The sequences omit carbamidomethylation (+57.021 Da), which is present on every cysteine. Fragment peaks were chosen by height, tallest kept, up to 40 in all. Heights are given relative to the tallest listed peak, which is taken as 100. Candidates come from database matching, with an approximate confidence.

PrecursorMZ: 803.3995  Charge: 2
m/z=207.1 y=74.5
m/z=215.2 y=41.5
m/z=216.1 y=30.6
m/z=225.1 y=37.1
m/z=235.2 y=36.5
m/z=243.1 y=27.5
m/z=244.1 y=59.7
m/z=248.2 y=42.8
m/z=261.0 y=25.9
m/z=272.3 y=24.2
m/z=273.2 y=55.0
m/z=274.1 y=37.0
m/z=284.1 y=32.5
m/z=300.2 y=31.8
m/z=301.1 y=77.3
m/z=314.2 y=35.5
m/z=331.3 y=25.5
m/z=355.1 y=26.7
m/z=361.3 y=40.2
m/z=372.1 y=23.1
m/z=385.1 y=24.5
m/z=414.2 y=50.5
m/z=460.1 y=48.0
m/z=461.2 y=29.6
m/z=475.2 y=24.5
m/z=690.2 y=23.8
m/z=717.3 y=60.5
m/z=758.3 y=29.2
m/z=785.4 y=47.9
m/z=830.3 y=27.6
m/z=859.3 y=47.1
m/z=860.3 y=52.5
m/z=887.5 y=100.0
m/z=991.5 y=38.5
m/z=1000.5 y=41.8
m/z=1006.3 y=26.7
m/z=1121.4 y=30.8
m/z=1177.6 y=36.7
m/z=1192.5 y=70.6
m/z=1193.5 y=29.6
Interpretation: ELGEWMTAN[+0.9840]VTVVR, probability 30%
Measured neutral mass: 1604.784 Da
Fragment ions: a2 = 215.2, b2-18 = 225.1, b2 = 243.1, a3 = 272.3, b3 = 300.2, y3-18 = 355.1, b7-17 = 830.3, y8 = 860.3, y9 = 991.5, y10 = 1177.6

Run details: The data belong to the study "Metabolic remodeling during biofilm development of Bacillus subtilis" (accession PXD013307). Organism: Bacillus subtilis subsp. subtilis NCIB 3610 = ATCC 6051 = DSM 10. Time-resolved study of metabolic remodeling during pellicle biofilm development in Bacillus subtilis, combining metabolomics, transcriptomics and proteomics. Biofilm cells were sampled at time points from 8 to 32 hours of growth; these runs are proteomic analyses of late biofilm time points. Conditions of this sample: strain: NCIB 3610; material: pellicle biofilm cells; time: 28 h. The protease here was trypsin. For these spectra the fragmentation method was HCD. Fragment masses are of low resolution, good to about 0.5 m/z.